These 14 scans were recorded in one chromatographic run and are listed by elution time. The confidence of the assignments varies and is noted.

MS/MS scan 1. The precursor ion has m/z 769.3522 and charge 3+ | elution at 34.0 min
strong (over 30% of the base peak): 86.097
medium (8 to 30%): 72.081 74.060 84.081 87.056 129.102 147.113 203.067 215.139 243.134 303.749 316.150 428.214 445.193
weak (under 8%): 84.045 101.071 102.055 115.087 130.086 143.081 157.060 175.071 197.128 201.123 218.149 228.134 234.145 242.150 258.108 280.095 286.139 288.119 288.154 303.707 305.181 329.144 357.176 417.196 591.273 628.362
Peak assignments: 147.113 is y1 | 74.060 is y1^2 | 234.145 is y2 | 305.181 is y3 | 203.067 is b2 | 316.150 is b3 | 445.193 is b4 | 129.102 is y1-H2O | 130.086 is y1-NH3 | 175.071 is a2 | 288.154 is a3 | 417.196 is a4 | 215.139 is internal LE-CO | 243.134 is internal LE | 72.081 is imm(V) | 84.045 is imm(E-H2O) | 84.081 is imm(K-NH3) | 86.097 is imm(L/I) | 87.056 is imm(N) | 102.055 is imm(E)
ID: SDLELEDDEKYENAHNVASK
P(correct): 85%

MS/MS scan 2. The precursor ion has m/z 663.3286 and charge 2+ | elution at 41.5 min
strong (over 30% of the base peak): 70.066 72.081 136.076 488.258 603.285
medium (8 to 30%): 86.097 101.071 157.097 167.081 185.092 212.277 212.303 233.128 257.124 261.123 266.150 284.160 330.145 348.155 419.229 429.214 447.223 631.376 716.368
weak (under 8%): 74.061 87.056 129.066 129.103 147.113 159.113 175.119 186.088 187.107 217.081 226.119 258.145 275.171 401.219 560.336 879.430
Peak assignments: 175.119 is y1 | 488.258 is y5 | 603.285 is y6 | 716.368 is y7 | 879.430 is y8 | 261.123 is b2 | 348.155 is b3 | 447.223 is b4 | 330.145 is b3-H2O | 429.214 is b4-H2O | 233.128 is a2 | 419.229 is a4 | 129.066 is internal GA | 157.097 is internal PS-CO | 159.113 is internal SV-CO | 167.081 is internal PS-H2O | 185.092 is internal PS | 186.088 is internal GQ | 187.107 is internal SV | 257.124 is internal QGA | 266.150 is internal PSV-H2O | 284.160 is internal PSV | 70.066 is imm(P) | 72.081 is imm(V) | 86.097 is imm(L/I) | 101.071 is imm(Q) | 136.076 is imm(Y)
ID: YPSVYLN[+0.9840]GQGAR
P(correct): 99%

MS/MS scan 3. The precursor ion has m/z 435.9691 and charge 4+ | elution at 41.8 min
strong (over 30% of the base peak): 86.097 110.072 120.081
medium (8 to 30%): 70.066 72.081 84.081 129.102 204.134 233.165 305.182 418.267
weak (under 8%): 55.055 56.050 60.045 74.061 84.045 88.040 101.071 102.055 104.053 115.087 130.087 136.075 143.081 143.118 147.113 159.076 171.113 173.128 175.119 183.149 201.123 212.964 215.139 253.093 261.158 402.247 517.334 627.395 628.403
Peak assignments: 147.113 is y1 | 74.061 is y1^2 | 204.134 is y2 | 305.182 is y3 | 418.267 is y4 | 517.334 is y5 | 261.158 is b2 | 129.102 is y1-H2O | 130.087 is y1-NH3 | 201.123 is y4-NH3^2 | 233.165 is a2 | 159.076 is internal TG | 215.139 is internal LT | 253.093 is internal DH | 60.045 is imm(S) | 72.081 is imm(V) | 84.081 is imm(K-NH3) | 86.097 is imm(L/I) | 88.040 is imm(D) | 110.072 is imm(H) | 120.081 is imm(F)
ID: FLSDDHDLSGHVLTGK
P(correct): 90%

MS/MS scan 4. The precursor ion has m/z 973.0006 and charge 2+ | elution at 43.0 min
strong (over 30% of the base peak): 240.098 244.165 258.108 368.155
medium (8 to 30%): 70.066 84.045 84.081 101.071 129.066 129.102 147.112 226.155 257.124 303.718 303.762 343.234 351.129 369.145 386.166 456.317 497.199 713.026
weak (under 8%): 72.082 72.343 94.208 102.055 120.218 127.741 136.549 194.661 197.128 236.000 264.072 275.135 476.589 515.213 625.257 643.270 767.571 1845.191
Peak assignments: 147.112 is y1 | 244.165 is y2 | 343.234 is y3 | 456.317 is y4 | 258.108 is b2 | 386.166 is b3 | 515.213 is b4 | 643.270 is b5 | 129.102 is y1-H2O | 226.155 is y2-H2O | 240.098 is b2-H2O | 368.155 is b3-H2O | 497.199 is b4-H2O | 625.257 is b5-H2O | 102.055 is a1 | 197.128 is internal VP | 257.124 is internal QQ | 70.066 is imm(P) | 72.082 is imm(V) | 84.045 is imm(E-H2O) | 84.081 is imm(K-NH3) | 101.071 is imm(Q)
ID: EQQEQISSQTETVLVPK picked at isotope +1
P(correct): 99%

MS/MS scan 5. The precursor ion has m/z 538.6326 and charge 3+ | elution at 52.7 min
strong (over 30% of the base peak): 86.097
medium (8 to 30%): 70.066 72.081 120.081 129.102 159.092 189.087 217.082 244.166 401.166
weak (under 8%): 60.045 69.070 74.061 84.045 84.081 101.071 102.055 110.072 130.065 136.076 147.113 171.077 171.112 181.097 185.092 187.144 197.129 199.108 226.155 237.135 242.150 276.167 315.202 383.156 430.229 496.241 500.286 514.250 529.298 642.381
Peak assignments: 147.113 is y1 | 74.061 is y1^2 | 244.166 is y2 | 315.202 is y3 | 430.229 is y4 | 529.298 is y5 | 642.381 is y6 | 217.082 is b2 | 129.102 is y1-H2O | 226.155 is y2-H2O | 401.166 is b4-H2O | 514.250 is b5-H2O | 60.045 is a1 | 189.087 is a2 | 171.112 is internal PT-CO | 181.097 is internal PT-H2O | 199.108 is internal PT | 242.150 is internal IQ | 70.066 is imm(P) | 72.081 is imm(V) | 84.045 is imm(E-H2O) | 84.081 is imm(K-NH3) | 86.097 is imm(L/I) | 101.071 is imm(Q) | 102.055 is imm(E)
ID: SETTIPTIQIVDAPK picked at isotope +1
P(correct): 99%

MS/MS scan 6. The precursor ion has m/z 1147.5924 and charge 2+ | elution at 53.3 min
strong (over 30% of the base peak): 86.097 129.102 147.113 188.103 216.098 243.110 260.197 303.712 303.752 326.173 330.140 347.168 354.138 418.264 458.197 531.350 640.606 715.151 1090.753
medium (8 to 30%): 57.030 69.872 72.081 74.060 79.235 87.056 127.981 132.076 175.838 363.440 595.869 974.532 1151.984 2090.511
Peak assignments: 147.113 is y1 | 260.197 is y2 | 418.264 is y4 | 531.350 is y5 | 216.098 is b2 | 330.140 is b3 | 458.197 is b4 | 129.102 is y1-H2O | 87.056 is a1 | 188.103 is a2 | 326.173 is internal PEV | 72.081 is imm(V) | 74.060 is imm(T) | 86.097 is imm(L/I)
ID: NTNQQFGEYNLKPEVLSALK picked at isotope +1
P(correct): 70%
Other contenders: NTNQQFGEYN[+0.9840]LKPEVLSALK (15%)

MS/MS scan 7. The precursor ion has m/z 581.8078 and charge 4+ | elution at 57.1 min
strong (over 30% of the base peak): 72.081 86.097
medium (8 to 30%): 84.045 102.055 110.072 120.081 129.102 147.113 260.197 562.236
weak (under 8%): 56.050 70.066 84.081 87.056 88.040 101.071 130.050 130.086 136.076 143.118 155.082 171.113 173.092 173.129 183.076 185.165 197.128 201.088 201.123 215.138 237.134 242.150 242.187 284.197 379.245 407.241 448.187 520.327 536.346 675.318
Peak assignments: 147.113 is y1 | 260.197 is y2 | 536.346 is y4 | 201.088 is b2 | 129.102 is y1-H2O | 130.086 is y1-NH3 | 242.187 is y2-H2O | 183.076 is b2-H2O | 448.187 is b4-H2O | 562.236 is b5-H2O | 675.318 is b6-H2O | 102.055 is a1 | 173.092 is a2 | 143.118 is internal LG-CO | 171.113 is internal LG | 237.134 is internal VH | 284.197 is internal LGL | 407.241 is internal GLVH | 70.066 is imm(P) | 72.081 is imm(V) | 84.045 is imm(E-H2O) | 84.081 is imm(K-NH3) | 86.097 is imm(L/I) | 87.056 is imm(N) | 88.040 is imm(D) | 101.071 is imm(Q) | 110.072 is imm(H) | 136.076 is imm(Y)
ID: EAQHNLELGLVHPAYDYILK picked at isotope +1
P(correct): 60%

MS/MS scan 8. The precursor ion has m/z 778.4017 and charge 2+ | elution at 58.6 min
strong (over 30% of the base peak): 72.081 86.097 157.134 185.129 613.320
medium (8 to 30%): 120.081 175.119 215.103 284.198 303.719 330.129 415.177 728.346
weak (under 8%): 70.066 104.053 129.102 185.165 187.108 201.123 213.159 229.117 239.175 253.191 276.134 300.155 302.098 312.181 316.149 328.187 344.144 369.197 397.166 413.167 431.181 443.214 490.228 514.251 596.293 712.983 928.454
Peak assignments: 175.119 is y1 | 312.181 is y2 | 369.197 is y3 | 613.320 is y5 | 728.346 is y6 | 928.454 is y8 | 185.129 is b2 | 284.198 is b3 | 514.251 is b5 | 596.293 is y5-NH3 | 157.134 is a2 | 185.165 is internal LV-CO | 187.108 is internal VD-CO | 201.123 is internal LS | 213.159 is internal LV | 215.103 is internal VD | 229.117 is internal DL | 316.149 is internal DLS | 328.187 is internal LVD | 330.129 is internal VDD | 344.144 is internal DDL | 443.214 is internal LVDD | 70.066 is imm(P) | 72.081 is imm(V) | 86.097 is imm(L/I) | 120.081 is imm(F)
ID: ALVDDLSIDPFGHR picked at isotope +1
P(correct): 99%

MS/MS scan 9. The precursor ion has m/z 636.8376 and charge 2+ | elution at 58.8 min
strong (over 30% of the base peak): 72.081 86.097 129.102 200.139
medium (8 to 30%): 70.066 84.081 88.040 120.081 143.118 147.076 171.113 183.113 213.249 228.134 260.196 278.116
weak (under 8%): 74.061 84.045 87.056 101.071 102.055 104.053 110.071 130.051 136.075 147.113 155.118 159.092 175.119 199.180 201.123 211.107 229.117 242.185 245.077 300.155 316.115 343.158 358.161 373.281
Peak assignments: 260.196 is y2 | 373.281 is y3 | 228.134 is b2 | 343.158 is b3 | 242.185 is y2-H2O | 211.107 is b2-NH3 | 87.056 is a1 | 200.139 is a2 | 143.118 is internal AV-CO | 171.113 is internal AV | 201.123 is internal LD-CO | 229.117 is internal LD | 245.077 is internal DE | 300.155 is internal EAV | 316.115 is internal DEA | 358.161 is internal LDE | 72.081 is imm(V) | 84.045 is imm(E-H2O) | 84.081 is imm(K-NH3) | 86.097 is imm(L/I) | 88.040 is imm(D) | 102.055 is imm(E)
ID: NLDEAVEELKL
P(correct): 40%

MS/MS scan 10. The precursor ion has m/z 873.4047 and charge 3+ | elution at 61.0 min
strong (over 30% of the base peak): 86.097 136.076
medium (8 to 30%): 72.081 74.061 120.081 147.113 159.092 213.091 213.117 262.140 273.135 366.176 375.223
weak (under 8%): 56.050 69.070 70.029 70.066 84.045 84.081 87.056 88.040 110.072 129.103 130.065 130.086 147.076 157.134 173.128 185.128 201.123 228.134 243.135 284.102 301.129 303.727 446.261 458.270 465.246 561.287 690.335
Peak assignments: 147.113 is y1 | 74.061 is y1^2 | 262.140 is y2 | 375.223 is y3 | 446.261 is y4 | 561.287 is y5 | 690.335 is y6 | 366.176 is b3 | 465.246 is b4 | 129.103 is y1-H2O | 130.086 is y1-NH3 | 201.123 is a2 | 157.134 is internal AI-CO | 185.128 is internal AI | 228.134 is internal IN | 243.135 is internal IE | 273.135 is internal NW-CO | 301.129 is internal NW | 72.081 is imm(V) | 84.045 is imm(E-H2O) | 84.081 is imm(K-NH3) | 86.097 is imm(L/I) | 87.056 is imm(N) | 88.040 is imm(D) | 110.072 is imm(H) | 136.076 is imm(Y) | 159.092 is imm(W)
ID: VEHVNN[+0.9840]GSYTAINWNDIEDALDK
P(correct): 55%
Other contenders: VEHVNNGSYTAIN[+0.9840]WNDIEDALDK (10%); VEHVN[+0.9840]NGSYTAINWNDIEDALDK (10%); VEHVNNGSYTAINWN[+0.9840]DIEDALDK (10%)

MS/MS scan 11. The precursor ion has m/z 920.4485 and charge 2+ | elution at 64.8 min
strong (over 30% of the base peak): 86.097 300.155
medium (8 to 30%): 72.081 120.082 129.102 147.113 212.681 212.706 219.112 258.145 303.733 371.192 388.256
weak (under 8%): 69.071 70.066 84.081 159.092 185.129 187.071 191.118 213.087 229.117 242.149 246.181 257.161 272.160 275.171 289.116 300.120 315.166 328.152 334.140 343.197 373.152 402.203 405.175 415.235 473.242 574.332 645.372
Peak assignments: 147.113 is y1 | 275.171 is y2 | 388.256 is y3 | 574.332 is y4 | 645.372 is y5 | 187.071 is b2 | 300.155 is b3 | 371.192 is b4 | 129.102 is y1-H2O | 257.161 is y2-H2O | 258.145 is y2-NH3 | 272.160 is a3 | 343.197 is a4 | 185.129 is internal IA | 191.118 is internal AF-CO | 219.112 is internal AF | 229.117 is internal DI | 242.149 is internal LQ | 373.152 is internal DAW | 84.081 is imm(K-NH3) | 86.097 is imm(L/I) | 120.082 is imm(F) | 159.092 is imm(W)
ID: ADIAFGN[+0.9840]GLGYDAWLQK
P(correct): 90%

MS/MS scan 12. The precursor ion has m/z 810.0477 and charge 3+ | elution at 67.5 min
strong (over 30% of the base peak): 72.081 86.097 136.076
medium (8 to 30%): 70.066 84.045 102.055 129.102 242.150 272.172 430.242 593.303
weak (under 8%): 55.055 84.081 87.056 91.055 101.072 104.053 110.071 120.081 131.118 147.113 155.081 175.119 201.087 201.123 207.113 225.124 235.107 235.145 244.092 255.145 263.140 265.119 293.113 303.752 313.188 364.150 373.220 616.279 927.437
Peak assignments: 175.119 is y1 | 272.172 is y2 | 373.220 is y3 | 430.242 is y4 | 593.303 is y5 | 927.437 is y8 | 242.150 is b2 | 313.188 is b3 | 255.145 is y2-NH3 | 207.113 is y4-NH3^2 | 225.124 is b2-NH3 | 201.087 is internal AE | 235.107 is internal YA | 235.145 is internal YV-CO | 244.092 is internal AGD | 263.140 is internal YV | 265.119 is internal EY-CO | 293.113 is internal EY | 364.150 is internal EYA | 70.066 is imm(P) | 72.081 is imm(V) | 84.045 is imm(E-H2O) | 86.097 is imm(L/I) | 87.056 is imm(N) | 101.072 is imm(Q) | 102.055 is imm(E) | 104.053 is imm(M) | 136.076 is imm(Y)
ID: IQAGDM[+15.9949]LEYAEYVGNYYGTPR picked at isotope +2
P(correct): 75%

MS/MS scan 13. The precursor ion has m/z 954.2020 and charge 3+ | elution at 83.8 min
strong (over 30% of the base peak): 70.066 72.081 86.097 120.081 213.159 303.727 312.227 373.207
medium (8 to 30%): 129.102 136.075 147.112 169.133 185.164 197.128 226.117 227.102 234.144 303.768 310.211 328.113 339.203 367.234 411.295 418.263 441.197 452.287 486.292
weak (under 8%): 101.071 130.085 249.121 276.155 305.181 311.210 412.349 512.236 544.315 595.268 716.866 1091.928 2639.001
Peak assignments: 147.112 is y1 | 276.155 is y2 | 373.207 is y3 | 486.292 is y4 | 213.159 is b2 | 312.227 is b3 | 411.295 is b4 | 129.102 is y1-H2O | 130.085 is y1-NH3 | 185.164 is a2 | 226.117 is internal PGA | 227.102 is internal PE | 249.121 is internal TF | 328.113 is internal PDD | 339.203 is internal PGAL | 441.197 is internal LPDD | 452.287 is internal PGALL | 512.236 is internal PDDLA | 70.066 is imm(P) | 72.081 is imm(V) | 86.097 is imm(L/I) | 101.071 is imm(Q) | 120.081 is imm(F) | 136.075 is imm(Y)
ID: VLVVSSYLPDDLATFLAQTPGALLPEK picked at isotope +3
P(correct): 85%

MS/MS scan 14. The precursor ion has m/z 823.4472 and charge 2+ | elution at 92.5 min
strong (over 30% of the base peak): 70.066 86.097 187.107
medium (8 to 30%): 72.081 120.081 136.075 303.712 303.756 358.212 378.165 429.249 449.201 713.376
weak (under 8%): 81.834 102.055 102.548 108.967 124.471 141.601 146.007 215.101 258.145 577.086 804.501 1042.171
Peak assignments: 187.107 is y2 | 258.145 is y3 | 215.101 is b2 | 378.165 is b3 | 449.201 is b4 | 358.212 is internal PLF | 429.249 is internal PLFA | 70.066 is imm(P) | 72.081 is imm(V) | 86.097 is imm(L/I) | 120.081 is imm(F) | 136.075 is imm(Y)
ID: DVYAIGDAILPLFAPA
P(correct): 60%

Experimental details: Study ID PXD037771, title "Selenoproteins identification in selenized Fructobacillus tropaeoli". Sample source (organism): Fructobacillus tropaeoli. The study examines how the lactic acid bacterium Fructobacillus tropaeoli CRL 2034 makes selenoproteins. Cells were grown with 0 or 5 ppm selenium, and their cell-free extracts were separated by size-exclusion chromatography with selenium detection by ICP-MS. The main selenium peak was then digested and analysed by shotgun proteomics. Sample details: strain: CRL 2034; material: cell-free extract; medium: MRSf; time: 24 h growth; extract: size-exclusion chromatography selenium peak fraction, trypsin digest. Digestion of the proteins employed trypsin. Mass spectrometer Q Exactive HF, fragmentation HCD.